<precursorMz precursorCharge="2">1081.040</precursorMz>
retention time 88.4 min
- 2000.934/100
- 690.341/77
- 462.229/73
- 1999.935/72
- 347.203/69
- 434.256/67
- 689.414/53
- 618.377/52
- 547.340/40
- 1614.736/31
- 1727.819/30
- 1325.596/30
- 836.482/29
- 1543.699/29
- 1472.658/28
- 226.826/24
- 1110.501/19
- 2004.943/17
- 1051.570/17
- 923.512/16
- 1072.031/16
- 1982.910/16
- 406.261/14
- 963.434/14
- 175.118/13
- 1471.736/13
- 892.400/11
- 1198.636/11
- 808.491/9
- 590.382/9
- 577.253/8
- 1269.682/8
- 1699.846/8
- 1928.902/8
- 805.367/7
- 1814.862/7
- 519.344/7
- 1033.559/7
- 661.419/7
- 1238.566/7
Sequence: (+304.21)-ELAAFSQFASDLDDATR
Probability: 99%
Modified residues: a TMTpro tag on the N-terminus; Chemical formula: C88[13C]7H146N22[15N]2O33; Backbone bonds with an ion: 15 of 16; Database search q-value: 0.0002; Measured neutral mass: 2160.065 Da
Fragment matches: 175.12 (y1); 347.20 (y3); 406.26 (a1); 434.26 (b1); 462.23 (y4); 519.34 (a2); 547.34 (b2); 577.25 (y5); 590.38 (a3); 618.38 (b3); 661.42 (a4); 689.41 (b4); 690.34 (y6); 805.37 (y7); 808.49 (a5); 836.48 (b5); 892.40 (y8); 923.51 (b6); 963.43 (y9); 1033.56 (b7-H2O); 1051.57 (b7); 1072.03 (p-H2O^2); 1110.50 (y10); 1198.64 (b8); 1238.57 (y11); 1269.68 (b9); 1325.60 (y12); 1471.74 (b11); 1472.66 (y13); 1543.70 (y14); 1614.74 (y15); 1699.85 (b13); 1727.82 (y16); 1814.86 (b14)

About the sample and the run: Peptides were produced with trypsin as the protease. Measured on Orbitrap Fusion Lumos.